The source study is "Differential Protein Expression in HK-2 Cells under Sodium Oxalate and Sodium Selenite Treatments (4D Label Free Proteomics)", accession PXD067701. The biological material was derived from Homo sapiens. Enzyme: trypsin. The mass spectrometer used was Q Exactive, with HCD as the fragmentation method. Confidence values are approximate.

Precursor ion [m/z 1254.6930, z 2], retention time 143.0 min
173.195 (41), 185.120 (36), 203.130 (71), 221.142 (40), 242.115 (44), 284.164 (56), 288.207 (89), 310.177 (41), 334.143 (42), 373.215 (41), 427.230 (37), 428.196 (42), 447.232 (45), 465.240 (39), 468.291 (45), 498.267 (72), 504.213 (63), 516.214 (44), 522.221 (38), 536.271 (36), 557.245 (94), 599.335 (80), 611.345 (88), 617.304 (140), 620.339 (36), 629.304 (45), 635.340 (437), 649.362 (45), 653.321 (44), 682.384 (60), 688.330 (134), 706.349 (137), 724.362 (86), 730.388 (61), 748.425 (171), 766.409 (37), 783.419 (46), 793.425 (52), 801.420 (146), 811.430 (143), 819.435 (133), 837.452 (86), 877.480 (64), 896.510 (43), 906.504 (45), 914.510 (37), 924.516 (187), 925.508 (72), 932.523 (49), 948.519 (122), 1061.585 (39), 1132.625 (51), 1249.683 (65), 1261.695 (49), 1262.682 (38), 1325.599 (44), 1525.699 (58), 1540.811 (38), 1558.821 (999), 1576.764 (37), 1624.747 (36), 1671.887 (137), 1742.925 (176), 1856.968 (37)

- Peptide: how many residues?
  The peptide is 23 residues long.

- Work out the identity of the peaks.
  {"310.177": "y2 +YK", "635.340": "y5 +PLD", "748.425": "y6 +L", "877.480": "y7 +E", "948.519": "y8 +A", "1061.585": "y9 +I", "1132.625": "y10 +A", "1558.821": "y14", "1671.887": "y15 +I", "1742.925": "y16 +A", "465.240": "b4", "653.321": "b6 +ST", "766.409": "b7 +I", "1540.811": "y14-18", "284.164": "b3-18", "447.232": "b4-18", "819.435": "b8-18", "932.523": "b9-18", "611.345": "int. PSIEAI"}

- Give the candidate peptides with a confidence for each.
  ISTYSTIAIPSIEAIAELPLDYK - secure

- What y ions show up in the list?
  y2, y5, y6, y7, y8, y9, y10, y14, y15 and y16.